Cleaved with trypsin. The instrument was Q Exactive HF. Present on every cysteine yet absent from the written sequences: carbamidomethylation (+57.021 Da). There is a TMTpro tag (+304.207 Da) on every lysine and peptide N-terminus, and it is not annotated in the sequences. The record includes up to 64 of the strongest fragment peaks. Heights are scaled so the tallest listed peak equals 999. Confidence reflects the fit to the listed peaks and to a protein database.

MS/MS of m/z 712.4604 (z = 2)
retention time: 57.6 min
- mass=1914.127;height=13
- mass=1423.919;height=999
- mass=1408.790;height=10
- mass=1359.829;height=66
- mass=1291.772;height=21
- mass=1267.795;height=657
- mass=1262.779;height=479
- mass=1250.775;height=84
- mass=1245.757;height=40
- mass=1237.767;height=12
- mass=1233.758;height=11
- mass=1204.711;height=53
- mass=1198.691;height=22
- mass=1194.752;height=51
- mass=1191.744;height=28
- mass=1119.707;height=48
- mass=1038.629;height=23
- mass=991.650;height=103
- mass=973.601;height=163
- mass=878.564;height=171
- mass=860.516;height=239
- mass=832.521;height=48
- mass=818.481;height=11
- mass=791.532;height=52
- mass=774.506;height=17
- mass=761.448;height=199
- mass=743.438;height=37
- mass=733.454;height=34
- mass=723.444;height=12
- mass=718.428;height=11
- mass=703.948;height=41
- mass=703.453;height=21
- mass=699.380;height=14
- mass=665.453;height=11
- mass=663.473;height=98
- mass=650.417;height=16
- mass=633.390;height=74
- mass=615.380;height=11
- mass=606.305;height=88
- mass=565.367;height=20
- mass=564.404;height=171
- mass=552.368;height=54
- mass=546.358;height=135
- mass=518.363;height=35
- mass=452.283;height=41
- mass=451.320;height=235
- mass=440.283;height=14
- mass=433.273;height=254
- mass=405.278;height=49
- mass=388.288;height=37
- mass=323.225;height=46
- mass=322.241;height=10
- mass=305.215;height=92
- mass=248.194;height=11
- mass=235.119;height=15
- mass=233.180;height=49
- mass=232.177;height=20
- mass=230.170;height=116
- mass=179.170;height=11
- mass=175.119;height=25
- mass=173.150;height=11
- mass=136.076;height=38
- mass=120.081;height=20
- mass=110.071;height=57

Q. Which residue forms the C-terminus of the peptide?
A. Lysine, written K.

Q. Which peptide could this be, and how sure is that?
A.
- QISQVLK: 99%

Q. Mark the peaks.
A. y1 (451.32), y2 (564.40), y3 (663.47), y4 (791.53), y5 (878.56), y6 (991.65), b1 (433.27), b2 (546.36), b3 (633.39), b4 (761.45), b5 (860.52), b6 (973.60), y4-NH3 (774.51), b3-H2O (615.38), b4-H2O (743.44), a1 (405.28), a2 (518.36), a4 (733.45), a5 (832.52), precursor-H2O^2 (703.45), precursor-NH3^2 (703.95), precursor (1423.92), tag ion (305.22)

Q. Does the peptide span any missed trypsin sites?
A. Missed sites: 0.

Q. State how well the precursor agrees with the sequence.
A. The computed m/z is 712.4600; the error is therefore +0.5 ppm.